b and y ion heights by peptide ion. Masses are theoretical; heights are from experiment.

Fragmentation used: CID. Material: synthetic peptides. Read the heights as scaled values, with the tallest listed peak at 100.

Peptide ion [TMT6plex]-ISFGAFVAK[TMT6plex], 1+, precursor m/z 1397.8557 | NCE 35
430.286[4] "b2"
447.313[15] "y2"
546.381[14] "y3"
577.355[8] "b3"
634.376[22] "b4"
693.450[18] "y4"
705.413[48] "b5"
764.487[8] "y5"
821.508[21] "y6"
852.482[92] "b6"
951.550[100] "b7"
968.577[23] "y7"
1022.587[74] "b8"
1055.609[98] "y8"

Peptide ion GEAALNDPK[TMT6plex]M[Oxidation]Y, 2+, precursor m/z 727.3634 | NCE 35
258.108[8] "b3"
329.117[12] "y2"
442.230[16] "b5"
449.731[6] "y5(2+)"
506.752[6] "y6(2+)"
556.273[7] "b6"
563.309[30] "b9(2+)"
598.813[33] "y8(2+)"
634.331[27] "y9(2+)"
636.826[37] "b10(2+)"
671.299[29] "b7"
686.374[18] "y3"
698.853[2] "y10(2+)"
783.427[100] "y4"
898.454[63] "y5"
1012.497[85] "y6"
1125.610[21] "b9"
1196.618[2] "y8"

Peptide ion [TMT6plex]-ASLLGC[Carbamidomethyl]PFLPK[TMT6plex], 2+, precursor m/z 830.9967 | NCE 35
301.207[7] "b1"
376.276[23] "y1"
388.239[10] "b2"
473.328[100] "y2"
501.323[20] "b3"
524.297[1] "y7(2+)"
586.413[13] "y3"
614.407[26] "b4"
637.381[3] "y9(2+)"
671.429[15] "b5"
680.897[3] "y10(2+)"
733.481[3] "y4"
928.512[2] "b7"
990.564[8] "y6"
1047.586[23] "y7"
1075.581[20] "b8"
1160.670[18] "y8"
1188.665[41] "b9"
1273.754[2] "y9"
1285.718[4] "b10"
1360.786[7] "y10"

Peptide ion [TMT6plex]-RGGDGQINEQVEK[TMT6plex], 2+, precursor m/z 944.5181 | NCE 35
376.276[11] "y1"
386.271[5] "b1"
443.293[1] "b2"
500.314[4] "b3"
505.318[6] "y2"
604.387[5] "y3"
615.341[80] "b4"
642.828[2] "b10(2+)"
732.445[11] "y4"
756.884[6] "b12(2+)"
800.421[2] "b6"
861.488[3] "y5"
913.505[12] "b7"
975.531[5] "y6"
1027.548[3] "b8"
1088.615[2] "y7"
1156.591[11] "b9"
1273.695[100] "y9"
1284.649[3] "b10"
1383.718[6] "b11"
1445.743[1] "y11"
1502.765[9] "y12"
1512.760[16] "b12"

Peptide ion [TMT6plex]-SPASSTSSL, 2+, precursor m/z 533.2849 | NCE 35
219.134[50] "y2"
306.166[23] "y3"
317.202[23] "b1"
407.214[18] "y4"
414.255[9] "b2"
485.292[41] "b3"
494.246[27] "y5"
572.324[23] "b4"
581.278[23] "y6"
659.356[23] "b5"
749.368[23] "y8"
760.404[50] "b6"
847.436[100] "b7"
934.468[9] "b8"

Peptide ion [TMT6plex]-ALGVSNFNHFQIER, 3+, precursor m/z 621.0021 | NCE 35
175.119[5] "y1"
273.156[2] "y4(2+)"
301.207[13] "b1"
304.162[7] "y2"
346.690[1] "y5(2+)"
414.291[7] "b2"
417.246[17] "y3"
471.313[16] "b3"
472.241[16] "y7(2+)"
545.304[40] "y4"
570.381[33] "b4"
585.317[51] "b9(2+)"
602.797[100] "y9(2+)"
646.313[12] "y10(2+)"
657.413[37] "b5"
658.851[22] "b10(2+)"
692.373[59] "y5"
695.847[9] "y11(2+)"
722.880[36] "b11(2+)"
724.357[7] "y12(2+)"
771.456[40] "b6"
779.422[67] "b12(2+)"
780.900[16] "y13(2+)"
829.432[34] "y6"
843.944[63] "b13(2+)"
918.525[14] "b7"
943.474[19] "y7"
1032.568[26] "b8"
1090.543[2] "y8"
1204.586[1] "y9"
1316.695[1] "b10"